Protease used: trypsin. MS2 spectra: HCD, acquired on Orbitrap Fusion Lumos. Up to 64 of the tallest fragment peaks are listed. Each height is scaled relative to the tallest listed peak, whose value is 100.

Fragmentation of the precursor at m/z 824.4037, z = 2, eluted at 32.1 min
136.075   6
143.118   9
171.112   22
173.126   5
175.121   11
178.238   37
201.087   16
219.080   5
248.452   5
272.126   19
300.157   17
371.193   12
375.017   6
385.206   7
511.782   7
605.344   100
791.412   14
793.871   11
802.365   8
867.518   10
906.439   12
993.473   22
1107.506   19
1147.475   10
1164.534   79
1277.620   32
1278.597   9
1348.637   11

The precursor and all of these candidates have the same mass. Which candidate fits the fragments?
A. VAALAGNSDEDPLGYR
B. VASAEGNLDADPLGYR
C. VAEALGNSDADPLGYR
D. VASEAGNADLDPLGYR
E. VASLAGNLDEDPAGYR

Option C. Matches (b and y ions) = 3 for A, 5 for B, 12 for C, 3 for D and 2 for E.

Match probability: 99%
Peak assignments:
| m/z | ion |
|---|---|
| 136.075 | imm Y |
| 143.118 | a2 |
| 171.112 | b2 |
| 175.121 | y1 |
| 201.087 | int(AE) |
| 272.126 | int(AEA) |
| 300.157 | b3 |
| 371.193 | b4 |
| 605.344 | y5 |
| 791.412 | y7 |
| 906.439 | y8 |
| 993.473 | y9 |
| 1107.506 | y10 |
| 1164.534 | y11 |
| 1277.620 | y12 |
| 1348.637 | y13 |